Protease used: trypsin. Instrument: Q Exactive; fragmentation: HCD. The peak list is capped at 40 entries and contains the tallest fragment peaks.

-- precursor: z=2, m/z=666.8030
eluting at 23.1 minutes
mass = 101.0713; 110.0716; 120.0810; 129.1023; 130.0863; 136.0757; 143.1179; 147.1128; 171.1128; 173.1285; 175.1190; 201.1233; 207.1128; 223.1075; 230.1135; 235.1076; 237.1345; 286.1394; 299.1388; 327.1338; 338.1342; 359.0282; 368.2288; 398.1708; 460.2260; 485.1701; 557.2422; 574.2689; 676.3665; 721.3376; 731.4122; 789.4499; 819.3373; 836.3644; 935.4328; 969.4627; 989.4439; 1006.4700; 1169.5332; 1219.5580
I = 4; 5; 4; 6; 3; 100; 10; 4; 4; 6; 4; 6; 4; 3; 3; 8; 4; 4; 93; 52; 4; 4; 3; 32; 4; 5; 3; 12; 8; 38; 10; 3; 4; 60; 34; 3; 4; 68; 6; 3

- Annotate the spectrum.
  175.1190  y1
460.2260  y4
574.2689  y5
721.3376  y6
836.3644  y7
935.4328  y8
1006.4700  y9
1169.5332  y10
327.1338  b2
398.1708  b3
557.2422  y5-NH3
819.3373  y7-NH3
989.4439  y9-NH3
299.1388  a2
143.1179  int. AV-CO
171.1128  int. AV
207.1128  int. YA-CO
235.1076  int. YA
286.1394  int. AVD
120.0810  immonium F
136.0757  immonium Y

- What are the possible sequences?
  YYAVDFNNNGR
Conf.: 99%